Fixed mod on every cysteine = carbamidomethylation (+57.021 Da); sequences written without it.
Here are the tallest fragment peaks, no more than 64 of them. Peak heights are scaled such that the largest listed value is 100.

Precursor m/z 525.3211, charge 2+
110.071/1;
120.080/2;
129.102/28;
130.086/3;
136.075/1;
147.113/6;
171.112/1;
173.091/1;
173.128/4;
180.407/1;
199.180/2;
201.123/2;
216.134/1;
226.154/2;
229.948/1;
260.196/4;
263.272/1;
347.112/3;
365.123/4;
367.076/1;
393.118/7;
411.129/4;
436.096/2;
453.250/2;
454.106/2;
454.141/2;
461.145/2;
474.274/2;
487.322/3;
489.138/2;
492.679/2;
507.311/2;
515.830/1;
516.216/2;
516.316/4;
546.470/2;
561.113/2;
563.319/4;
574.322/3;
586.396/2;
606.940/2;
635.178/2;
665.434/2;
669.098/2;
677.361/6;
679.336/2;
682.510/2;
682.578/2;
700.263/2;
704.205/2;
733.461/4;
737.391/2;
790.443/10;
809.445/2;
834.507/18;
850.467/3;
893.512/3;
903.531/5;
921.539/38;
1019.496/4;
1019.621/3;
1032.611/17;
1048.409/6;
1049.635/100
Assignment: KSTFVNILK
Reliability: 0.99
Next best: none found
Modifications: none | Molecular formula: C49H84N12O13 | Precursor mass error: -0.4 ppm | Source protein: Deoxycytidine kinase (DCK, P27707) | Position in protein: 34-42 | Species: Homo sapiens | Observed mass: 1048.628 Da
What each peak is:
120.080 → immonium F
129.102 → y1-H2O
130.086 → y1-NH3
147.113 → y1
216.134 → b2
260.196 → y2
487.322 → y4
516.316 → precursor-H2O^2+
563.319 → b5
586.396 → y5
677.361 → b6
733.461 → y6
790.443 → b7
834.507 → y7
903.531 → b8
921.539 → y8
1049.635 → precursor

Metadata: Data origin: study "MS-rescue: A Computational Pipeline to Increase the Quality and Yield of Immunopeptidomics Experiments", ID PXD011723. In terms of species, the sample is from Homo sapiens. Immunopeptidomics of the Jurkat T-cell leukemia line, in which HLA class I peptides were isolated after cell lysis with different detergents at concentrations above or below their critical micelle concentration. The data serve to test a computational pipeline that refines peptide-spectrum assignment using the HLA allele binding specificities of the cell line. No protease digestion was performed before the peptides were measured. The mass spectrometer used for acquisition was Orbitrap Fusion Lumos.